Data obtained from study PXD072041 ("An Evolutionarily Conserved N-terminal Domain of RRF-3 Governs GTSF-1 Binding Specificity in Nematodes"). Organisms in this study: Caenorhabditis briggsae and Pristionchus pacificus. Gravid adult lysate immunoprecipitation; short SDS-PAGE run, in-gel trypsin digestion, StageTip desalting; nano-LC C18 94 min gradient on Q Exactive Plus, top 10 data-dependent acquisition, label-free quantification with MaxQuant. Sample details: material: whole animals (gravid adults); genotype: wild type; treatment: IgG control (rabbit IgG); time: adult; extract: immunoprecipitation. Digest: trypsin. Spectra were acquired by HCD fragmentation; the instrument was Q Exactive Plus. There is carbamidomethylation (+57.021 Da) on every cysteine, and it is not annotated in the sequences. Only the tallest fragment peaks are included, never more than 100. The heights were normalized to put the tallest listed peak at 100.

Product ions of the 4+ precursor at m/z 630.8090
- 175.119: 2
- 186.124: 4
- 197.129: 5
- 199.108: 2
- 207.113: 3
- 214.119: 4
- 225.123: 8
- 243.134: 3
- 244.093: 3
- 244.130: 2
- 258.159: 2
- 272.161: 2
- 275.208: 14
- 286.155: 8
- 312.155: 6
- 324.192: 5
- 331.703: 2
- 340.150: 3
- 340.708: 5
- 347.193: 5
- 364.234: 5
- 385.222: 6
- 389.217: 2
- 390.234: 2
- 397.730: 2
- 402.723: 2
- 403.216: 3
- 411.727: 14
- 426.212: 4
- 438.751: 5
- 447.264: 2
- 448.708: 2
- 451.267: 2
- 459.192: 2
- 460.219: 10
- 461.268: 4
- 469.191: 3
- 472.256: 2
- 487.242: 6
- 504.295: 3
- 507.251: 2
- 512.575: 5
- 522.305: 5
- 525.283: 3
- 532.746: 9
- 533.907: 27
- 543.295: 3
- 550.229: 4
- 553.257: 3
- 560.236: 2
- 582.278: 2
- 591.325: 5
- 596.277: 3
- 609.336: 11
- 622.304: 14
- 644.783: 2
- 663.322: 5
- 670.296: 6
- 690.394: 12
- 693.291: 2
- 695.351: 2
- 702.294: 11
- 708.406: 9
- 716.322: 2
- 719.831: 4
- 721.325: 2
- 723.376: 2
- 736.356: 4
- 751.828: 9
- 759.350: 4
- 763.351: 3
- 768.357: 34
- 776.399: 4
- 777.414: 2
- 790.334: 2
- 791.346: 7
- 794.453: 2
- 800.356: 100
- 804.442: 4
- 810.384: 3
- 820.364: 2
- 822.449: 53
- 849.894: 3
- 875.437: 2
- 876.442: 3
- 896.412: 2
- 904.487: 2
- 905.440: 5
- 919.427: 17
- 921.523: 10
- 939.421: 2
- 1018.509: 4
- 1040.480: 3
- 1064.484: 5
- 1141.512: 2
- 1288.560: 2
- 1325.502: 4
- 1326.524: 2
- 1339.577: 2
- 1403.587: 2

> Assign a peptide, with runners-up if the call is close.
LLHSASVNVPVDM[Oxidation]TTEM[Oxidation]SWDKK (almost certain)

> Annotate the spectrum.
186.124: int. VN-CO
197.129: int. VP
214.119: int. VN
244.130: int. DK
275.208: y2
312.155: int. PVD
364.234: b3
390.234: y3
402.723: b8-H2O++
403.216: b8-NH3++
411.727: b8++
451.267: b4
459.192: int. PVDM[Oxidation]
461.268: b9++
504.295: b5-H2O
522.305: b5
533.907: y13+++
560.236: int. PVDM[Oxidation]T
591.325: b6-H2O
609.336: b6
644.783: y10++
670.296: y11-CH4SO++
690.394: b7-H2O
693.291: y11-H2O++
702.294: y11++
708.406: b7
719.831: y12-CH4SO++
751.828: y12++
768.357: y13-CH4SO++
791.346: y13-H2O++
794.453: a8
800.356: y13++
804.442: b8-H2O
810.384: y6
822.449: b8
849.894: y14++
904.487: b9-NH3
921.523: b9
939.421: y7
1040.480: y8
1141.512: y9
1288.560: y10
1403.587: y11

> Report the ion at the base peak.
Assignment for m/z 800.356: y13++, i.e. the last 13 residues (PVDMTTEMSWDKK), charge 2+.